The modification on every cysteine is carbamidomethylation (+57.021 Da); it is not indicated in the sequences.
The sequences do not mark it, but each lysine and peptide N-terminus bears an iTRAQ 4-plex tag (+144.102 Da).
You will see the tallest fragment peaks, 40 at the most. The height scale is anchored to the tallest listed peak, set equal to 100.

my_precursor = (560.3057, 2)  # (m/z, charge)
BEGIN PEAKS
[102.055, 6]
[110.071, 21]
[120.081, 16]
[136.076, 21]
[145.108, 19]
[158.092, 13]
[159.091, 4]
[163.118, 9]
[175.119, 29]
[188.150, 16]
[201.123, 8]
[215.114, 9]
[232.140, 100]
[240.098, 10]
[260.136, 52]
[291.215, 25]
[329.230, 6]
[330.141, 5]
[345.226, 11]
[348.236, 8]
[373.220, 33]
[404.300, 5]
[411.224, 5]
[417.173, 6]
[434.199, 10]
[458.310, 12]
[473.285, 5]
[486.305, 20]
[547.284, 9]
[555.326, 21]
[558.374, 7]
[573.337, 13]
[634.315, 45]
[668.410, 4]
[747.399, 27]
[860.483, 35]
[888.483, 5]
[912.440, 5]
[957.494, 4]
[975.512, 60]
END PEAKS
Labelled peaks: 175.119 is y1, 232.140 is y2, 434.199 is y4, 547.284 is y5, 634.315 is y6, 747.399 is y7, 860.483 is y8, 260.136 is b1, 373.220 is b2, 486.305 is b3, 573.337 is b4, 888.483 is b7, 158.092 is y1-17, 215.114 is y2-17, 330.141 is y3-17, 417.173 is y4-17, 555.326 is b4-18, 668.410 is b5-18, 345.226 is a2, 458.310 is a3, 201.123 is internal LS, 145.108 is whole tag
Candidates, best first:
1. DLLSISDGR: fairly confident
Modified residues: only the fixed ones
Formula: C44[13C]3H82N13[15N]O17
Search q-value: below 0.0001
From protein: Myeloid leukemia factor 1 (Mlf1, Q9QWV4)
Position in protein: 40-48
Species: Mus musculus
Order not fixed by the main ion series: S6-D7

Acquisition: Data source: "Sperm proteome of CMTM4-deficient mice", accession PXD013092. Taxonomy: Mus musculus. Proteolytic enzyme: trypsin. The data come from Q Exactive.